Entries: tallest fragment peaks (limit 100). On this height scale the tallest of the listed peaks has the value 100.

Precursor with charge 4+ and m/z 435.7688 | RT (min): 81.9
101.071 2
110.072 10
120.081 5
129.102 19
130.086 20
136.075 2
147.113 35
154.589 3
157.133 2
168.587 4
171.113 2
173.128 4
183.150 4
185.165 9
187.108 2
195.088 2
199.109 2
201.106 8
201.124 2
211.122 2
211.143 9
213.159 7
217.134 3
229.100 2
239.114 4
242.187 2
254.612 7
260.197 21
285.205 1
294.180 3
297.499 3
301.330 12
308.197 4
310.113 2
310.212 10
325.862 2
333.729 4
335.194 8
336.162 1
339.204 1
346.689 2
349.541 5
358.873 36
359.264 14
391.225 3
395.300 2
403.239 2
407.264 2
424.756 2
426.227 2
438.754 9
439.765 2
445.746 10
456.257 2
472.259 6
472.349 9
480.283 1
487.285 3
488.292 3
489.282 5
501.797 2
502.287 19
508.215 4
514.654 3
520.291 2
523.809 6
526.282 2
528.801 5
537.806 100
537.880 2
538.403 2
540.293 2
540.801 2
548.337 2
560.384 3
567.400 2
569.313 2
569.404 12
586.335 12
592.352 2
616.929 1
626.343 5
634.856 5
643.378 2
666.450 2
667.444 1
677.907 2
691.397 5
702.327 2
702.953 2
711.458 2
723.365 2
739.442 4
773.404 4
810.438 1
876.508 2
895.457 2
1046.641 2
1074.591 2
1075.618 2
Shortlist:
1. PTHGDIIRLAPPLVIK (firm)
Mods: none; Chemical formula: C81H138N22O20; Calculated mass: 1739.0458 Da; Mass error: +0.2 ppm; Bonds covered: 13 of 15; Source protein: Ornithine aminotransferase, mitochondrial (Oat, P29758); Protein positions: 406-421; Protein's organism: Mus musculus; Neutral mass: 1739.046 Da; Order not shown by the fragments: G4-D5, I7-R8
Matched peaks: 110.072 [imm H]; 129.102 [y1-H2O]; 130.086 [y1-NH3]; 147.113 [y1]; 168.587 [b3 2+]; 171.113 [a2]; 183.150 [internal PL-CO]; 185.165 [internal LV-CO]; 195.088 [internal HG]; 199.109 [b2]; 211.143 [internal PL]; 213.159 [internal LV]; 239.114 [internal TH]; 242.187 [y2-H2O]; 254.612 [b5 2+]; 260.197 [y2]; 285.205 [y5 2+]; 297.499 [b8 3+]; 308.197 [internal PPL]; 310.113 [internal HGD]; 310.212 [internal PLV]; 333.729 [y6 2+]; 335.194 [b9 3+]; 336.162 [b3]; 358.873 [b10 3+]; 359.264 [y3]; 391.225 [b11 3+]; 407.264 [internal PPLV]; 445.746 [b8 2+]; 472.349 [y4]; 502.287 [b9 2+]; 508.215 [b5]; 514.654 [y14 3+]; 528.801 [b10-H2O 2+]; 537.806 [b10 2+]; 548.337 [y15 3+]; 560.384 [y10 2+]; 569.404 [y5]; 586.335 [b11 2+]; 616.929 [y11 2+]; 626.343 [b12-NH3 2+]; 634.856 [b12 2+]; 666.450 [y6]; 691.397 [b13 2+]; 702.953 [y13 2+]; 1074.591 [b10]

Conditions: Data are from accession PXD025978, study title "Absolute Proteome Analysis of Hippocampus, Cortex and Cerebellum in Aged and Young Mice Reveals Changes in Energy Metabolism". The sample analysed here came from Mus musculus. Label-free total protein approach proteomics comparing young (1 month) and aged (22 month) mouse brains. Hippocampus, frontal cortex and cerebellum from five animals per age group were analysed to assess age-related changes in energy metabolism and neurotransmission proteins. Sample conditions: strain: C57BL/10J; extract: SDS lysate, MED FASP LysC and trypsin digest. Digested with trypsin. Peptides were fragmented with HCD and the spectra were recorded on Q Exactive HF.